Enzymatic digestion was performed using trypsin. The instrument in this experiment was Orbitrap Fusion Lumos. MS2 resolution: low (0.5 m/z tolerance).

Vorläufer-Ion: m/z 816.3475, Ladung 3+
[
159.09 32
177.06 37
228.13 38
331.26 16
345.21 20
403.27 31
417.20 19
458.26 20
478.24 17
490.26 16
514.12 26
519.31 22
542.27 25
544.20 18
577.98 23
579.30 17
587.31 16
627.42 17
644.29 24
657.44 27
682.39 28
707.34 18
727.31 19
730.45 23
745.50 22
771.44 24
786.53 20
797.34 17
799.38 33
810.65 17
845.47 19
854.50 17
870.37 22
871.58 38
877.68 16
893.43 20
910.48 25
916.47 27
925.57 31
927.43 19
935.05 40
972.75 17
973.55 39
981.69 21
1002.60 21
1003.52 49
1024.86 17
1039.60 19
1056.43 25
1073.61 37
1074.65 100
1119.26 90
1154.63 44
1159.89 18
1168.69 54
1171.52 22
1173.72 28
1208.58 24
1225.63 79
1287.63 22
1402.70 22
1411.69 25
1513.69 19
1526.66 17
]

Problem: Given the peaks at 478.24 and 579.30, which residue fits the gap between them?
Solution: Observed difference: 101.06. Matching residue: threonine (T). Residue mass: 101.05.

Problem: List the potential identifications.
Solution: GAVQYYKDNDAWDDNLTEGDSA (0.99)

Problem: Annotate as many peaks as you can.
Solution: 159.09 [Imm-W] | 177.06 [y2] | 228.13 [b3] | 331.26 [y4-H2O] | 478.24 [y5] | 519.31 [b5] | 577.98 [b10^2] | 579.30 [y6] | 682.39 [b6] | 925.57 [b8] | 935.05 [b16^2] | 1039.60 [b9] | 1154.63 [b10] | 1159.89 [y20^2] | 1225.63 [b11] | 1411.69 [b12] | 1526.66 [b13]